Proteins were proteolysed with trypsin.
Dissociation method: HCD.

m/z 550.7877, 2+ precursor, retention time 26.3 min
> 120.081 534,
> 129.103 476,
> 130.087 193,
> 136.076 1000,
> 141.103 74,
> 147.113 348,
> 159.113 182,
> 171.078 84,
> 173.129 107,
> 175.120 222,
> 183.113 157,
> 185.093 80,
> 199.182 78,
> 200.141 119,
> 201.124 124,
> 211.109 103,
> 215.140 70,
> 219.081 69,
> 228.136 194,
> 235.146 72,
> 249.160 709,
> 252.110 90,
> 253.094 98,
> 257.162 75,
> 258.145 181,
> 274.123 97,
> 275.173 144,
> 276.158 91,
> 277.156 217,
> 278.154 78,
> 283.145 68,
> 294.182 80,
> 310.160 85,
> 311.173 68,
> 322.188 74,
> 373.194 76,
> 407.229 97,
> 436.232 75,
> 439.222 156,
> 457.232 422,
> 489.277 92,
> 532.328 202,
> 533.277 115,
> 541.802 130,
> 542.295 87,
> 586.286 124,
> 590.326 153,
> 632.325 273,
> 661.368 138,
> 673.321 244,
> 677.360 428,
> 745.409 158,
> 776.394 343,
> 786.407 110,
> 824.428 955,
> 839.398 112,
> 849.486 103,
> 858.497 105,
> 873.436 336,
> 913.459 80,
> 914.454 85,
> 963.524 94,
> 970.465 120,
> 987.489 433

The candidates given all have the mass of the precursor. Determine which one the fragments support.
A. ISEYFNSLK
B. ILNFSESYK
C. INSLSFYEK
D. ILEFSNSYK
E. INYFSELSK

Candidate C. b and y ions that find a matching peak: 3 for A, 2 for B, 9 for C, 3 for D and 4 for E.

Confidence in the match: high, 99%
Identified fragments:
* 120.081 = F immonium
* 129.103 = y1-H2O
* 130.087 = y1-NH3
* 136.076 = Y immonium
* 147.113 = y1
* 200.141 = a2
* 211.109 = b2-NH3
* 228.136 = b2
* 258.145 = y2-H2O
* 276.158 = y2
* 439.222 = y3
* 586.286 = y4
* 673.321 = y5
* 786.407 = y6
* 873.436 = y7
* 970.465 = y8-NH3
* 987.489 = y8